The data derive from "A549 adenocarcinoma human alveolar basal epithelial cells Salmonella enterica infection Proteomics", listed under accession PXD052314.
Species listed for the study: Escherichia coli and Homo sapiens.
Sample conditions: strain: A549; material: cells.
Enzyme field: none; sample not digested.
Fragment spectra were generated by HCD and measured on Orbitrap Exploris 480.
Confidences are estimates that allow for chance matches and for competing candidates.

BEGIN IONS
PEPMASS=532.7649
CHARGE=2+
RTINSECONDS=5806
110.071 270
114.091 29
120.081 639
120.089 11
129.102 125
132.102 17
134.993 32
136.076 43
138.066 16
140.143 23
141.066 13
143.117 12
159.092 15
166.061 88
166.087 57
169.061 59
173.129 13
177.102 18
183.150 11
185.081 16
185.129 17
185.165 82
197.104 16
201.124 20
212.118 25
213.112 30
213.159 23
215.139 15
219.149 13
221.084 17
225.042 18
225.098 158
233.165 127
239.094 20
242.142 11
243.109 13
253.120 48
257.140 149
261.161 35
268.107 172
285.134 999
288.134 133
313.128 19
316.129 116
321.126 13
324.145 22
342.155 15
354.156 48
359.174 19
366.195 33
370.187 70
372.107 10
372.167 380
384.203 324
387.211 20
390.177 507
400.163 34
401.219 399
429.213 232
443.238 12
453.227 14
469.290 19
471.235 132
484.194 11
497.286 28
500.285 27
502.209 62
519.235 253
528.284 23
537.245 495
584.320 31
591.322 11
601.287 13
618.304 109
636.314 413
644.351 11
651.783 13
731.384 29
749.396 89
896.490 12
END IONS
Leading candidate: (pyro)-QGFLVFHSF
Estimated probability: 99%
Mods: cyclisation to pyroglutamate on the N-terminus
Chemical formula: C54H69N11O12
Calculated monoisotopic mass: 1063.5127 Da
Error: +2.4 ppm
Backbone bonds with an ion: 7 of 8
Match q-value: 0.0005
Measured neutral mass: 1063.515 Da
Annotated peaks: 285.134 [int. FH]; 120.081 [immonium F]; 390.177 [y3]; 537.245 [y4]; 636.314 [y5]; 401.219 [a4]; 372.167 [y3-18]; 384.203 [int. VFH]; 110.071 [immonium H]; 519.235 [y4-18]; 429.213 [b4]; 225.098 [int. HS]; 257.140 [int. FH-28]; 288.134 [a3]; 471.235 [int. VFHS]; 233.165 [int. FL-28]; 316.129 [b3]; 618.304 [y5-18]; 749.396 [y6]; 185.165 [int. LV-28]; 169.061 [b2]; 166.087 [y1]; 253.120 [y2]; 261.161 [int. FL]; 366.195 [y6-18(2+)]; 731.384 [y6-18]; 497.286 [int. LVFH]; 500.285 [a5]; 528.284 [b5]; 213.159 [int. LV]; 197.104 [int. HS-28]; 141.066 [a2]